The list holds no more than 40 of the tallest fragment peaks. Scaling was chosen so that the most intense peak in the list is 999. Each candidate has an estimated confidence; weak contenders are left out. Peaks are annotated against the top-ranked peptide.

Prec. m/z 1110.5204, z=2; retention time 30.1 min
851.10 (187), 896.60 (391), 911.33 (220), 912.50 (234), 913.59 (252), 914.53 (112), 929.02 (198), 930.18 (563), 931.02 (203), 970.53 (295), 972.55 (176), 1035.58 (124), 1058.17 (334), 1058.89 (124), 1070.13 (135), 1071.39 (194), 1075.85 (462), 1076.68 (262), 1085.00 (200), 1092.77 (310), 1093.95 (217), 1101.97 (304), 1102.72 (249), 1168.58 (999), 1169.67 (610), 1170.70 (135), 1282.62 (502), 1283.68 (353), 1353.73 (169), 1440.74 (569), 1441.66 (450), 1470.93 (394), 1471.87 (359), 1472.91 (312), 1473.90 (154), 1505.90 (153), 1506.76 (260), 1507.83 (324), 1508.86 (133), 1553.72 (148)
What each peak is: y8 (913.59) | y9 (970.53) | y11 (1168.58) | y12 (1282.62) | y13 (1353.73) | y14 (1440.74) | y15 (1553.72) | y16²⁺ (851.10) | b9-NH3 (1035.58) | prec-H2O²⁺ (1101.97) | y8+i (914.53) | y11+i (1169.67) | y12+i (1283.68) | y14+i (1441.66)
Peptide: YNLEFISANPTGPMHMGNAR
Reliability: almost certain
Competing matches: nothing close
Calculated mass: 2219.0252 Da | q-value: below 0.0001 | Protein: Arginine--tRNA ligase (argS, A0ABT5USR9) | Residues: 129-148

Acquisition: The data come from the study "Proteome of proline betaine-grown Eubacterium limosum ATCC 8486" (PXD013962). Species of origin: Eubacterium limosum. Sample conditions: strain: ATCC 8486; material: cells; medium: defined medium with 50 mM proline betaine; treatment: growth substrate proline betaine. Cleaved with trypsin. The instrument used was Orbitrap Fusion. Low-resolution MS/MS; allow 0.5 m/z on fragment masses.